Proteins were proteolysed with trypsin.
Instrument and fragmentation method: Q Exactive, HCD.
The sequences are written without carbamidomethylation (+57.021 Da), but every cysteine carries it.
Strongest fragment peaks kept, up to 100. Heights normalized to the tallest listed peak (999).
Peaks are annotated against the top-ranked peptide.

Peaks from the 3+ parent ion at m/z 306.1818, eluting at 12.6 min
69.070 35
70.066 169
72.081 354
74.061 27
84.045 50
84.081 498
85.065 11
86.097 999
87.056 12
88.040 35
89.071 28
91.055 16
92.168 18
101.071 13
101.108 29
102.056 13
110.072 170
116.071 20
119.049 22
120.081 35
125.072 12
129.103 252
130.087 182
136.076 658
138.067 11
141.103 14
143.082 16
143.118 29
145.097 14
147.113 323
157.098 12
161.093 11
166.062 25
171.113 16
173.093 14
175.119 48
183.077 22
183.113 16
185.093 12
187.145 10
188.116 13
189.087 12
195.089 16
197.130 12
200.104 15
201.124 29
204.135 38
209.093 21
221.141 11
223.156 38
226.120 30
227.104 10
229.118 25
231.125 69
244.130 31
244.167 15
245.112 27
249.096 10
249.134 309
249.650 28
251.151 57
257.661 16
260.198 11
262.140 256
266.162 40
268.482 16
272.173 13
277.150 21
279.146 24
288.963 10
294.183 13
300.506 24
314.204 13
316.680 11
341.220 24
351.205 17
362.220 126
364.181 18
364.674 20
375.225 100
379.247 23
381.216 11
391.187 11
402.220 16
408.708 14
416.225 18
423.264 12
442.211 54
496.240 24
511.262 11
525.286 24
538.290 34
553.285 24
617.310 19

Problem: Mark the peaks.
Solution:
- y(1)++, 74.06
- immonium K-NH3, 84.08
- immonium L/I, 86.10
- immonium D, 88.04
- a(1), 101.11
- immonium H, 110.07
- b(2)-NH3++, 125.07
- y(1)-H2O, 129.10
- y(1)-NH3, 130.09
- immonium Y, 136.08
- y(1), 147.11
- y(3)++, 188.12
- ID-CO internal, 201.12
- HI-CO internal, 223.16
- ID internal, 229.12
- y(2)-H2O, 244.13
- y(2)-NH3, 245.11
- b(2)-NH3, 249.13
- HI internal, 251.15
- y(2), 262.14
- b(2), 266.16
- prec-NH3+++, 300.51
- b(3)-NH3, 362.22
- y(3), 375.23
- b(3), 379.25
- b(4)-NH3, 525.29
- y(4), 538.29

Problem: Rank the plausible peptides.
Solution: KHIYIDK (0.98)

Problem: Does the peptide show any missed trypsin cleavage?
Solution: Cleavage was missed after K1, for a total of 1.

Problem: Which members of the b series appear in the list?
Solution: b2 and b3.

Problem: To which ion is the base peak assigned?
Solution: The annotation at m/z 86.097 is immonium L/I, which stands for the immonium ion of leucine or isoleucine.